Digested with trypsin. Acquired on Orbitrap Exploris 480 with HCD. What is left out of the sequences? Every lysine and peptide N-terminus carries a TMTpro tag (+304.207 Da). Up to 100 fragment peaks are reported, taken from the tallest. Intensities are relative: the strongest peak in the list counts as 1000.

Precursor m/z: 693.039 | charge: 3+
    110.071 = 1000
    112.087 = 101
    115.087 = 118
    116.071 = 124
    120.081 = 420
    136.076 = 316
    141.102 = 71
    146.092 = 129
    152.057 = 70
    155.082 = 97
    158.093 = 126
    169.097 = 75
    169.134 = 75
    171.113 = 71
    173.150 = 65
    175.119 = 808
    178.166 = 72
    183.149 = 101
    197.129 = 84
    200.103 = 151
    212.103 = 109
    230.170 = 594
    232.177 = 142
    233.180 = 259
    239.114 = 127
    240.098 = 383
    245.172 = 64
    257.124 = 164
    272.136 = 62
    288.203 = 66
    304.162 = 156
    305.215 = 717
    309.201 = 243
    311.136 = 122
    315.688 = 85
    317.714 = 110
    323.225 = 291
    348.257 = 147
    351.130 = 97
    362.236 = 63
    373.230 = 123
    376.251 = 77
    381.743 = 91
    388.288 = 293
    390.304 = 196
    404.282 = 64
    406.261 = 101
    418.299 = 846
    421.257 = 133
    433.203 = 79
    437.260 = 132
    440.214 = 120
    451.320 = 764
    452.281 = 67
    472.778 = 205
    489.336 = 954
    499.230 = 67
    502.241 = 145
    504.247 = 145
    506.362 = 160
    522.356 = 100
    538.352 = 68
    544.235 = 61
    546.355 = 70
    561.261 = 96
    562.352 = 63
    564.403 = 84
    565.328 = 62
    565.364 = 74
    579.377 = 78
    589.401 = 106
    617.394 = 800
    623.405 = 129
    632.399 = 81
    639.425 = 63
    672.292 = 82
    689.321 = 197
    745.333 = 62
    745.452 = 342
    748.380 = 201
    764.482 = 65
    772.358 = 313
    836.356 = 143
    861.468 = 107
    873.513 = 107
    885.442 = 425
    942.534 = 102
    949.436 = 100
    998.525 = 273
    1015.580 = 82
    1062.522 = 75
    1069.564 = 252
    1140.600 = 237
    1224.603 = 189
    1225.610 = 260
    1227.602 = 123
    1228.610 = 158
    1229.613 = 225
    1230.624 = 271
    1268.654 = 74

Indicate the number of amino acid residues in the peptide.
The peptide has 15 residues.

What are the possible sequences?
LAQQQAALLM[Oxidation]QQEER (secure, 99%)

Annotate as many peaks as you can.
[(112.09, "imm(R-NH3)"), (158.09, "y1-NH3+"), (175.12, "y1+"), (304.16, "y2+"), (305.22, "tag ion"), (390.30, "a1+"), (418.30, "b1+"), (433.20, "y3+"), (489.34, "b2+"), (544.24, "y4-NH3+"), (561.26, "y4+"), (589.40, "a3+"), (617.39, "b3+"), (672.29, "y5-NH3+"), (689.32, "y5+"), (745.45, "b4+"), (772.36, "y6-CH4SO+"), (836.36, "y6+"), (873.51, "b5+"), (885.44, "y7-CH4SO+"), (949.44, "y7+"), (998.53, "y8-CH4SO+"), (1015.58, "b7+"), (1062.52, "y8+"), (1069.56, "y9-CH4SO+"), (1140.60, "y10-CH4SO+"), (1268.65, "y11-CH4SO+")]

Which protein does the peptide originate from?
Splicing factor 3B subunit 2 (SF3B2, Q13435), residues 149 to 163.